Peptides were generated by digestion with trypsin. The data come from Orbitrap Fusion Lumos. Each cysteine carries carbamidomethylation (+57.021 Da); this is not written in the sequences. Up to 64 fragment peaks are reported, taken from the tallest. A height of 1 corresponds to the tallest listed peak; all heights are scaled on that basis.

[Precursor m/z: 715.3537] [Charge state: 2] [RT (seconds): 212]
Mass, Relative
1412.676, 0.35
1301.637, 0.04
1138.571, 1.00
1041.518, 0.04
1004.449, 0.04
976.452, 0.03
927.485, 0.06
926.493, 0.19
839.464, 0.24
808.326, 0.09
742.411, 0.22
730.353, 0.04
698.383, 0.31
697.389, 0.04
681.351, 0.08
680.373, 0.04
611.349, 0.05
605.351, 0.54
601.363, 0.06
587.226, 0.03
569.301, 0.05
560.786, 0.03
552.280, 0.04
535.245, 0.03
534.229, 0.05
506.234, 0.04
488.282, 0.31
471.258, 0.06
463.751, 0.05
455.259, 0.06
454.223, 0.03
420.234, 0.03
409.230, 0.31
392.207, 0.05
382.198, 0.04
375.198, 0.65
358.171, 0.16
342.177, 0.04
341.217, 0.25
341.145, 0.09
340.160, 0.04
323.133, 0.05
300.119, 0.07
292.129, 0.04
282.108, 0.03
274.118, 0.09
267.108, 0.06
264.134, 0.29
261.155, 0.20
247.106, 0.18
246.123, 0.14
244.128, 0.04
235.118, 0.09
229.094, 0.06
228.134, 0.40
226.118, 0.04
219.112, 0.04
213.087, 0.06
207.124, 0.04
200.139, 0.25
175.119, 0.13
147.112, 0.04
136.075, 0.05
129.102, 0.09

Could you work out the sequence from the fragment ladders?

With m/z 715.3537 and charge 2+, the precursor has a neutral mass of 1428.693 Da.

y ions in order from the C-terminus, measured from water plus a proton (19.018):
y1 175.119: +156.101 = R
y3 409.230: +234.111 = a gap consistent with A + Y, or F + S, or H + P
y5 605.351: +196.121 = a gap consistent with P + V
y6 742.411: +137.060 = H
y7 839.464: +97.053 = P
y8 926.493: +87.029 = S
y9 1041.518: +115.025 = D
y10 1138.571: +97.053 = P
y11 1301.637: +163.066 = Y
MH+ exceeds the last y ion by 128.06, corresponding to Q

Reading, N- to C-terminus: QYPDSPH[196.121 Da][234.111 Da]R (unresolved stretches are given as masses).

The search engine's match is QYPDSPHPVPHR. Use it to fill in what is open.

196.121 = PV (calculated 196.121)
234.111 = PH (calculated 234.112)
Calculated mass 1428.690 Da; observed 1428.693 Da.

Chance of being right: 99%
Ion assignments:
- imm(Y), 136.075
- y1, 175.119
- internal PH-28, 207.124
- internal PD, 213.087
- internal PH, 235.118
- a2, 264.134
- b2-18, 274.118
- internal PDS-18, 282.108
- b2, 292.129
- internal PDS, 300.119
- y3-17, 392.207
- y3, 409.230
- y7^2+, 420.234
- y8^2+, 463.751
- internal PDSPH, 534.229
- y10-18^2+, 560.786
- y5, 605.351
- y6, 742.411
- b7-17, 808.326
- y7, 839.464
- y8, 926.493
- b9-17, 1004.449
- y9, 1041.518
- y10, 1138.571
- y11, 1301.637